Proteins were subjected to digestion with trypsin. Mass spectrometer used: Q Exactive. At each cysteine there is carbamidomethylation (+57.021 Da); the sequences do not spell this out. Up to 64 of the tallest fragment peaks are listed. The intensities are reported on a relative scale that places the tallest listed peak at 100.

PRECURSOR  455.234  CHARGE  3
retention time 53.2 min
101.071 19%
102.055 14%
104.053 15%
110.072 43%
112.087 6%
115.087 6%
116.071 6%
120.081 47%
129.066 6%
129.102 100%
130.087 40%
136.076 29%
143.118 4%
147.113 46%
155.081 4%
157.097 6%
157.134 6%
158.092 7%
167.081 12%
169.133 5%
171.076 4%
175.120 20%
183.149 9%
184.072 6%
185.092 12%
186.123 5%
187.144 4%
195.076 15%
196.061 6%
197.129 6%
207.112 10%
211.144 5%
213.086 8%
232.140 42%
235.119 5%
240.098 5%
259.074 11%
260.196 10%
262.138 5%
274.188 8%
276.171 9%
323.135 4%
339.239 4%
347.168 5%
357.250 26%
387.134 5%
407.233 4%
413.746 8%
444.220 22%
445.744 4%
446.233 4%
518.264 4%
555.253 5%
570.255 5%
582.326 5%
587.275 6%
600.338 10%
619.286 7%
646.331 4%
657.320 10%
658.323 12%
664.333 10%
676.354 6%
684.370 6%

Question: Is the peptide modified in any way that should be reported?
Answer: Yes, this peptide carries oxidation on M9.

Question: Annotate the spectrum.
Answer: y1 = 147.11, y2 = 260.20, y3 = 407.23, y5 = 664.33, b5 = 587.28, y1-H2O = 129.10, y1-NH3 = 130.09, y4-NH3 = 518.26, y5-CH4SO = 600.34, b3-NH3(2+) = 171.08, b5-NH3 = 570.26, imm(Q) = 101.07, imm(E) = 102.06, imm(M) = 104.05

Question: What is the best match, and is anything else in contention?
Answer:
- NDKQTIEQM[+15.9949]LK - 99%